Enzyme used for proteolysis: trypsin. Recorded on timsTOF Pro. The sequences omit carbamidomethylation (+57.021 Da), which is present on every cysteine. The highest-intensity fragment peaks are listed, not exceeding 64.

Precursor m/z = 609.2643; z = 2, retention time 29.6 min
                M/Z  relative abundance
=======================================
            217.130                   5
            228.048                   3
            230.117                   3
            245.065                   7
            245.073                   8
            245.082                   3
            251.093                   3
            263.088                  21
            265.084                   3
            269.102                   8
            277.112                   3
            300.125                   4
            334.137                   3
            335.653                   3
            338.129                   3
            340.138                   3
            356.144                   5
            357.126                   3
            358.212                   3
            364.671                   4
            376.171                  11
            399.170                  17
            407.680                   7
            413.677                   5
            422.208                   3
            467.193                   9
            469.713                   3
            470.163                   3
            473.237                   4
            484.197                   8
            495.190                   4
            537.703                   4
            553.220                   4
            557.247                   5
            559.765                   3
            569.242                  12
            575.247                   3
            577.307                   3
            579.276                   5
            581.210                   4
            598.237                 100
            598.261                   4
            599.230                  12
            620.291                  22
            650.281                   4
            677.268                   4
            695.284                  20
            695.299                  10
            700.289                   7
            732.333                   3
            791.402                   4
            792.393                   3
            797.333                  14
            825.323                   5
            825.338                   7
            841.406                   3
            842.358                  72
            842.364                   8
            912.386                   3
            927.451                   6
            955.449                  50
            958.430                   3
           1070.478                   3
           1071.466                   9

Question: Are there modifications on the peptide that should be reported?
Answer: No, nothing to report.

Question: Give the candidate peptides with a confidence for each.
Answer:
1. MHSQNPFLDE	0.99

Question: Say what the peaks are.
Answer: 245.073 [y2-H2O] | 251.093 [b2-H2O] | 263.088 [y2] | 269.102 [b2] | 338.129 [b3-H2O] | 356.144 [b3] | 358.212 [internal PFL] | 376.171 [y3] | 469.713 [b8-NH3^2+] | 473.237 [internal PFLD] | 484.197 [b4] | 581.210 [b5-NH3] | 598.237 [b5] | 620.291 [y5] | 695.299 [b6] | 825.338 [b7-NH3] | 842.364 [b7] | 927.451 [a8] | 955.449 [b8] | 1070.478 [b9]

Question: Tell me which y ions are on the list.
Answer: y2, y3 and y5.

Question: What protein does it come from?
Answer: BMFP membrane fusogenic protein (CCNA_00526, A0A0H3C618), residues 1 to 10.